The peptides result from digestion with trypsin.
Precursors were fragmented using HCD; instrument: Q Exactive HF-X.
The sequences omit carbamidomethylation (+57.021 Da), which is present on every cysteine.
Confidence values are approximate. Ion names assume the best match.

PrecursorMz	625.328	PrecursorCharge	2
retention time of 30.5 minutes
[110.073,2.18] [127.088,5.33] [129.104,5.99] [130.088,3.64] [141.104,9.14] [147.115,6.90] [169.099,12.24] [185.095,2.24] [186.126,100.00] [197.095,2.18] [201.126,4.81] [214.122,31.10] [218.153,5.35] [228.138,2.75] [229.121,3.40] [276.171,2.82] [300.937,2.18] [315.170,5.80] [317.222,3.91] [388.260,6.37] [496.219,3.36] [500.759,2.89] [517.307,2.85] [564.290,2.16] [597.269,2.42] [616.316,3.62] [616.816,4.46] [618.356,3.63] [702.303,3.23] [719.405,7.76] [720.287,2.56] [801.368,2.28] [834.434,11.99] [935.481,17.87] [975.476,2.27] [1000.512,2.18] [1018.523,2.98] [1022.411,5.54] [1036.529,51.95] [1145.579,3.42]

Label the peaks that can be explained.
- 147.115: y1 +K
- 218.153: y2 +A
- 317.222: y3 +V
- 388.260: y4 +A
- 517.307: y5 +E
- 618.356: y6 +T
- 719.405: y7 +T
- 834.434: y8 +D
- 935.481: y9 +T
- 1036.529: y10 +T
- 214.122: b2 +NV
- 315.170: b3 +T
- 129.104: y1-18
- 130.088: y1-17
- 201.126: y2-17
- 1018.523: y10-18
- 197.095: b2-17
- 186.126: a2
- 616.316: precursor-18(2+)
- 616.816: precursor-17(2+)

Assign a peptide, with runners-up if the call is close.
NVTTDTTEAVAK
Est. probability: 99%

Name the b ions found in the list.
b2 and b3.